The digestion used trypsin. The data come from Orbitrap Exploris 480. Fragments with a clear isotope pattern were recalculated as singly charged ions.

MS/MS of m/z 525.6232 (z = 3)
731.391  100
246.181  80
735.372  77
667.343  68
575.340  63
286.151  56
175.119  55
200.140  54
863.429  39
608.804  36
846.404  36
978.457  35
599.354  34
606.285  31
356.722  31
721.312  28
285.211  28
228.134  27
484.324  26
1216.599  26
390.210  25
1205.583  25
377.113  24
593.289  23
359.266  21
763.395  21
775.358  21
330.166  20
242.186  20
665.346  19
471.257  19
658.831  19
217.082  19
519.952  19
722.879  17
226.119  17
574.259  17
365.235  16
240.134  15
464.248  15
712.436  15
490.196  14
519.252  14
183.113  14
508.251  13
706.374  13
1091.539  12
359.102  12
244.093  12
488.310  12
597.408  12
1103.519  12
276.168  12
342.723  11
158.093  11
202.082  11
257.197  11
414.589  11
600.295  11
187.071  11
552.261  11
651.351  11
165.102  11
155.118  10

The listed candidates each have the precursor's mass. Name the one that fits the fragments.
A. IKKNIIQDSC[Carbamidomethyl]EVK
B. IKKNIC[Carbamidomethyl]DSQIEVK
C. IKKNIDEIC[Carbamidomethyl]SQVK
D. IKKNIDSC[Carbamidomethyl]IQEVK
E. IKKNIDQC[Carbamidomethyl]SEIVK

The peptide is IKKNIDQC[Carbamidomethyl]SEIVK (E).

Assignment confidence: very strong, 99%
Fragment ions: 200.140 internal NI-CO, 217.082 internal SE, 228.134 internal NI, 242.186 b2, 244.093 internal DQ, 246.181 y2, 257.197 internal KK, 330.166 internal SEI, 356.722 b6(2+), 359.102 internal C[Carbamidomethyl]SE-H2O, 359.266 y3, 377.113 internal C[Carbamidomethyl]SE, 471.257 internal KNID, 484.324 b4, 488.310 y4, 490.196 internal C[Carbamidomethyl]SEI, 519.952 precursor-NH3(3+), 575.340 y5, 597.408 b5, 600.295 b10-NH3(2+), 608.804 b10(2+), 658.831 y11-NH3(2+), 665.346 b11(2+), 667.343 y11(2+), 712.436 b6, 722.879 y12-NH3(2+), 731.391 y12(2+), 735.372 y6, 846.404 y7-NH3, 863.429 y7, 978.457 y8, 1091.539 y9, 1205.583 y10, 1216.599 b10